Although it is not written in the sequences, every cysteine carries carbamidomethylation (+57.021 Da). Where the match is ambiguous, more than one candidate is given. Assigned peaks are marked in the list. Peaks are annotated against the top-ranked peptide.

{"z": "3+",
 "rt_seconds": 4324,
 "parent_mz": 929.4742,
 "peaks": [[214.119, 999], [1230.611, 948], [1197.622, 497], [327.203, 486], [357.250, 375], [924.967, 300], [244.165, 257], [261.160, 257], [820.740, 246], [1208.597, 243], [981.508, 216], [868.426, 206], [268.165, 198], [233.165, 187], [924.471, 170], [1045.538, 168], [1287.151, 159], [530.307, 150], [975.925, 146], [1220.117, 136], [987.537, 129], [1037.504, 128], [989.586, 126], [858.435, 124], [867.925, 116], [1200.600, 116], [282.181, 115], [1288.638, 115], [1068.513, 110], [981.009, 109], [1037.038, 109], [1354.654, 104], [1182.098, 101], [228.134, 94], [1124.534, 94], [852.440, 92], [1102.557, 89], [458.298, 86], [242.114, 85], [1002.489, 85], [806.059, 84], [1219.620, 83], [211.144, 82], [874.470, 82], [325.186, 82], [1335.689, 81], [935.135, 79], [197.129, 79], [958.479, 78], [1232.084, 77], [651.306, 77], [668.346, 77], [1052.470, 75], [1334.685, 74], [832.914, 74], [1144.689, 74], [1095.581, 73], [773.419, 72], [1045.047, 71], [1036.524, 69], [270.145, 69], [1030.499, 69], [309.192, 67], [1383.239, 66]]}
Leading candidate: none found

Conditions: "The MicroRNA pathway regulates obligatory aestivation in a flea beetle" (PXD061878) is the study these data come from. Species sampled: Psylliodes chrysocephalus. Proteolysis was carried out with trypsin. Fragmentation was carried out by HCD, with Q Exactive as the instrument.